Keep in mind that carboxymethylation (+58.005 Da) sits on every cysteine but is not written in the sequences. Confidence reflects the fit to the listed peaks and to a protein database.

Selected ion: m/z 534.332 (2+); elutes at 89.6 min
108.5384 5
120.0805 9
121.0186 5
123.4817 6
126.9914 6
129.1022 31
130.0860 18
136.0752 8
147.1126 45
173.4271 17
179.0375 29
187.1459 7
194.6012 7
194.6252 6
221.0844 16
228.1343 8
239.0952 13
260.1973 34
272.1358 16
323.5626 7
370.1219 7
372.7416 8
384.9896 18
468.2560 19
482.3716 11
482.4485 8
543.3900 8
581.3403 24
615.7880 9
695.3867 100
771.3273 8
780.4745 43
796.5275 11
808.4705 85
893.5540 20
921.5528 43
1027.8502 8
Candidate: S[+27.9949]RPVINILK - 60%; or [+27.9949]-SRPVINILK - 25%; or none of these - 15%
The fragments leave the site open.
Observed mass: 1066.649 Da
Assigned peaks for the first candidate: 129.1022 [y1-H2O] | 130.0860 [y1-NH3] | 147.1126 [y1] | 228.1343 [internal IN] | 260.1973 [y2] | 272.1358 [b2] | 468.2560 [b4] | 581.3403 [b5] | 695.3867 [b6] | 780.4745 [a7] | 796.5275 [y7] | 808.4705 [b7] | 893.5540 [a8] | 921.5528 [b8]

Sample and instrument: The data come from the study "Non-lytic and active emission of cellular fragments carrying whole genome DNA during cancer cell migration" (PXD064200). The sample is from Mus musculus. The study characterises large non-lytic cellular fragments, termed motile vesicles (MoVes), released by migrating cancer cells, and asks whether they carry genomic DNA and distinct proteins. Vesicle proteins isolated from the conditioned medium of mouse 4T1 breast cancer cells were profiled by LC-MS/MS. Only one run is deposited here, so no comparisons are supported. Proteins were subjected to digestion with trypsin. The instrument used was Orbitrap Fusion.